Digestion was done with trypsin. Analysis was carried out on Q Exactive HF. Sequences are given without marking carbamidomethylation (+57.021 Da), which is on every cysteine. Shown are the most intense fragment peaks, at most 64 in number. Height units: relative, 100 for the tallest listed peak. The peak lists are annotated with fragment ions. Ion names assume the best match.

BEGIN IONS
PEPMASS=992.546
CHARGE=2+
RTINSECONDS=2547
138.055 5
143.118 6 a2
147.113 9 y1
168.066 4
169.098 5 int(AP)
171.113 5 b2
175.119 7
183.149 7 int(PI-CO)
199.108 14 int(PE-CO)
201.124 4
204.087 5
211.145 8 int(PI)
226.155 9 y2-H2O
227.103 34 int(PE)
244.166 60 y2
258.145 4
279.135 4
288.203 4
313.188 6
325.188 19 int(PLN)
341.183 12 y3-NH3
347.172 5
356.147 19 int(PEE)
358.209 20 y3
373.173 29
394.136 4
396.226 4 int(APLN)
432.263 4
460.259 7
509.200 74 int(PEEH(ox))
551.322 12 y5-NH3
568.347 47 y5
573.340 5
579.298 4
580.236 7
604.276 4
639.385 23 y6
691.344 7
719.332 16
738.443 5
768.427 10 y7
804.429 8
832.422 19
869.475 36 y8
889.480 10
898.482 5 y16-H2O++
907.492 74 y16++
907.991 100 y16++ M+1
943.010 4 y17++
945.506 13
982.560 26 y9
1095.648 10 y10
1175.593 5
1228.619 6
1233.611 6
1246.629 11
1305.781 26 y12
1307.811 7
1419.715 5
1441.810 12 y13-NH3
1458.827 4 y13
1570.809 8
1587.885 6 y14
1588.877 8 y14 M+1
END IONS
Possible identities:
- VAPEEH(ox)PILLTEAPLNPK (0.85)
Modified residues: oxidation on H6
Calculated monoisotopic mass: 1983.0677 Da
Matched intensity: 75%
Backbone bonds with an ion: 14 of 17
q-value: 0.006
Measured neutral mass: 1983.077 Da